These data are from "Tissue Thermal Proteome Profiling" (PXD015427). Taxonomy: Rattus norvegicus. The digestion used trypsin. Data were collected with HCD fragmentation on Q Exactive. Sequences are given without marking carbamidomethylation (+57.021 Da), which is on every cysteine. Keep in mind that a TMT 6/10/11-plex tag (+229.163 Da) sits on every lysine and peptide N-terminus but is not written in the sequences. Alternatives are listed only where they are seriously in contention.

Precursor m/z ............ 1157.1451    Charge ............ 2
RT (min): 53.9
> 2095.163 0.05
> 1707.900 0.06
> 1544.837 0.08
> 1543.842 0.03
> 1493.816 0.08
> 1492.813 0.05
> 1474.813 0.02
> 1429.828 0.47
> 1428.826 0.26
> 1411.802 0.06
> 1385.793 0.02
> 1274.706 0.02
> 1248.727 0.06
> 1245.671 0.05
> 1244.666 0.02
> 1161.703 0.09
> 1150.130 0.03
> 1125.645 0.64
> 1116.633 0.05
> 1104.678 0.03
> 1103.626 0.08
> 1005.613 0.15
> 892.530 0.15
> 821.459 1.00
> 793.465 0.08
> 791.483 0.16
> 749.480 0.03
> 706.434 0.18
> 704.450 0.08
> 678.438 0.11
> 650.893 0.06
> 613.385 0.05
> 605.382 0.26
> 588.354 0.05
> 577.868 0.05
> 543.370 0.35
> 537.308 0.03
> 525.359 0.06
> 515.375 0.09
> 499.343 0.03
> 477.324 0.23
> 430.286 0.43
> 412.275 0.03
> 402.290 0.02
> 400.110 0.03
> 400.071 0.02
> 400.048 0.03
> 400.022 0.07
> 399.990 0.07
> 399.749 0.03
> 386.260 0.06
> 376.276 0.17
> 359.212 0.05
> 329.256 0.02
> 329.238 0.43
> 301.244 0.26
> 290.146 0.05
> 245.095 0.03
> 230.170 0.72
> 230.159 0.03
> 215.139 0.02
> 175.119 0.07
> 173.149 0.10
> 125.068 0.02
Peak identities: 376.276 = y1 | 477.324 = y2 | 605.382 = y3 | 704.450 = y4 | 791.483 = y5 | 892.530 = y6 | 1005.613 = y7 | 1104.678 = y8 | 1161.703 = y9 | 1248.727 = y10 | 1492.813 = y12 | 329.238 = b1 | 430.286 = b2 | 543.370 = b3 | 706.434 = b4 | 821.459 = b5 | 588.354 = y3-NH3 | 1428.826 = y12-CH4SO | 1474.813 = y12-H2O | 412.275 = b2-H2O | 525.359 = b3-H2O | 1244.666 = b10-CH4SO | 301.244 = a1 | 402.290 = a2 | 515.375 = a3 | 678.438 = a4 | 793.465 = a5 | 215.139 = int. TL | 245.095 = int. PM[+15.9949] | 230.170 = tag ion | 1493.816 = y12 13C
Interpretation: VTLYDPM[+15.9949]SGVLTSVQTK [99%]
Mods: oxidation on M7
Molecular formula: C97[13C]8H175N21[15N]2O32S
Monoisotopic mass: 2312.2703 Da
Error: +2.3 ppm
Intensity explained: 69%
Cleavages seen: 15 of 16
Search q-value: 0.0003